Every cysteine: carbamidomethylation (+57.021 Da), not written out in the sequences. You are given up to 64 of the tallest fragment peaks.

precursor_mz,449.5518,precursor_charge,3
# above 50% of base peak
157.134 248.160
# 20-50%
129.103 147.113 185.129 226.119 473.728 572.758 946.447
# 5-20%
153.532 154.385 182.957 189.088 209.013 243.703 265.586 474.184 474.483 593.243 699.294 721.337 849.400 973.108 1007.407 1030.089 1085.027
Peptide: ALESPQKDDDTK (firm, 99%)
Intensity explained: 75%; Precursor neutral mass: 1345.634 Da
Identified fragments:
m/z 129.103: y1-H2O+
m/z 147.113: y1+
m/z 157.134: a2+
m/z 185.129: b2+
m/z 226.119: int PQ
m/z 248.160: y2+
m/z 473.728: y8++
m/z 474.184: int KDDD
m/z 572.758: y10-H2O++
m/z 593.243: y5+
m/z 699.294: int PQKDDD
m/z 721.337: y6+
m/z 849.400: y7+
m/z 946.447: y8+

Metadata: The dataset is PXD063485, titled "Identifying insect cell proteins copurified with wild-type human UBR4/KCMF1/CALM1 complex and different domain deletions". Species: Trichoplusia ni. Sample conditions: strain: High Five cells; material: purified recombinant human UBR4/KCMF1/CALM1 complex with copurified insect proteins; extract: HisTrap affinity and size-exclusion purification. The proteins had been digested by trypsin. The measurements used Orbitrap Exploris 480 as the mass spectrometer and HCD for fragmentation.